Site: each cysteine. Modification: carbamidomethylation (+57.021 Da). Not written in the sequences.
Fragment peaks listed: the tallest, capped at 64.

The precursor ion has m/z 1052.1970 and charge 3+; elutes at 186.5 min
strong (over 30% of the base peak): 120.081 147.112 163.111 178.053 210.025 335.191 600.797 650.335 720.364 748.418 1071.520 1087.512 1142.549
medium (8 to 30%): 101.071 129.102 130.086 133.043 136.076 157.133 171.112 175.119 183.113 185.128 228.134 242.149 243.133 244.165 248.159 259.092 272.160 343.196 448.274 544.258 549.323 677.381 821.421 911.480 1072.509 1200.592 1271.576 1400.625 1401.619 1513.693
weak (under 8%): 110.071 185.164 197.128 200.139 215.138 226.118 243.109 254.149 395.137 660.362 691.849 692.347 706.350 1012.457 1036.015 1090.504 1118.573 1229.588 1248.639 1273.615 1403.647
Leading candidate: LAINQGM(+15.99)EVDLVTGLAIEEACYAQTISTK, 0.90
PTMs: oxidation on M7
Calculated mass: 3153.5574 Da
Precursor mass error: +3.7 ppm
Intensity explained: 63%
Bond coverage: 15 of 28
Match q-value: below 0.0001
Protein match: Methylglutaconyl-CoA hydratase, mitochondrial (Auh, Q9JLZ3)
Species: Mus musculus
Order not shown by the fragments: L1-A2, I3-D10, V12-I17
Labelled peaks:
* 101.071 = Imm-Q
* 129.102 = y1-H2O+
* 130.086 = y1-NH3+
* 133.043 = Imm-C(cam)
* 136.076 = Imm-Y
* 147.112 = y1+
* 157.133 = a2+
* 171.112 = int GL
* 185.128 = b2+
* 197.128 = int TI-H2O
* 200.139 = int IN-CO
* 215.138 = int TI
* 228.134 = int IN
* 242.149 = int GLA
* 243.109 = int NQ
* 243.133 = int IE
* 248.159 = y2+
* 254.149 = int TGL-H2O
* 259.092 = int EE
* 272.160 = int TGL
* 335.191 = y3+
* 343.196 = int QTI
* 395.137 = int ACY
* 448.274 = y4+
* 549.323 = y5+
* 660.362 = y6-NH3+
* 677.381 = y6+
* 748.418 = y7+
* 911.480 = y8+
* 1071.520 = y9+
* 1087.512 = b10+
* 1142.549 = y10+
* 1200.592 = b11+
* 1271.576 = y11+
* 1400.625 = y12+
* 1401.619 = y12+ M+1

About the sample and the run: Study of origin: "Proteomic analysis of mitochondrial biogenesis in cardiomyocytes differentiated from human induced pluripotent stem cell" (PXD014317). The study covers Homo sapiens and Mus musculus. Sample conditions: material: heart; time: adult (90 days); extract: mitochondria-enriched protein extract. Protein cleavage by trypsin. Measurements were performed with Q Exactive as the instrument.